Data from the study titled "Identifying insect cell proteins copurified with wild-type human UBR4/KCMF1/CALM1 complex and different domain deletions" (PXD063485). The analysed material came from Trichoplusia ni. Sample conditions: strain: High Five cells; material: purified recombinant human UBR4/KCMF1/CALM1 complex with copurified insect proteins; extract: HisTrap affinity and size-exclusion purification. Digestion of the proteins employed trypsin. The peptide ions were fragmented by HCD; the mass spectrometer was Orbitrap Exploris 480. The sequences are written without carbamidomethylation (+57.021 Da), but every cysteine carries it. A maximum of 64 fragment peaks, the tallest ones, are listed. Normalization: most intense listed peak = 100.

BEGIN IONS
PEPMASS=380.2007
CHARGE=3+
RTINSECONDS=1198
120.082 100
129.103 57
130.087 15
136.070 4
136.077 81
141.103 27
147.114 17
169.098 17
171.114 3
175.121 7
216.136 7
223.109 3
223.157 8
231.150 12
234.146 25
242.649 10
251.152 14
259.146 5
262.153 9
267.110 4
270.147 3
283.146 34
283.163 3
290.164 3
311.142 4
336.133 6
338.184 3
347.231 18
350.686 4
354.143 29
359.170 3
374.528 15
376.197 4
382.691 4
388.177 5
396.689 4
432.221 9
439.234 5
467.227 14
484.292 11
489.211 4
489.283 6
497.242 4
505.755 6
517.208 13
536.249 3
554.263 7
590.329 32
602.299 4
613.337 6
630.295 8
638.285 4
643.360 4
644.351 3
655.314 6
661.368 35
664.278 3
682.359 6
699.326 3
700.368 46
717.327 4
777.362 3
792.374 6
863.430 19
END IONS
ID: KFYSEHISK [99%]
Mods: none | Calculated mass: 1137.5819 Da | Share of listed intensity explained: 74% | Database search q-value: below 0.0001 | From protein: Unconventional myosin-Va isoform X1 (LOC113499869, A0A7E5W6V9) | Species: Trichoplusia ni | Neutral mass: 1137.580 Da | Residues the ladder does not order: none
Fragment ions: 120.082 = F immonium; 136.077 = Y immonium; 129.103 = y1-H2O; 700.368 = y6; 283.146 = FY-CO internal; 354.143 = SEH internal; 234.146 = y2; 863.430 = y7; 347.231 = y3; 147.114 = y1; 374.528 = precursor-NH3^3; 130.087 = y1-NH3; 251.152 = HI internal; 467.227 = SEHI internal; 517.208 = YSEH internal; 484.292 = y4; 242.649 = y4^2; 432.221 = y7^2; 223.157 = HI-CO internal; 216.136 = y2-H2O; 505.755 = y8^2; 655.314 = b5; 682.359 = y6-H2O; 792.374 = b6; 336.133 = SEH-H2O internal; 613.337 = y5; 259.146 = b2-NH3; 388.177 = b6-NH3^2; 439.234 = b3; 350.686 = y6^2; 311.142 = FY internal; 267.110 = EH internal; 396.689 = b6^2; 638.285 = b5-NH3; 497.242 = y8-NH3^2; 338.184 = HIS internal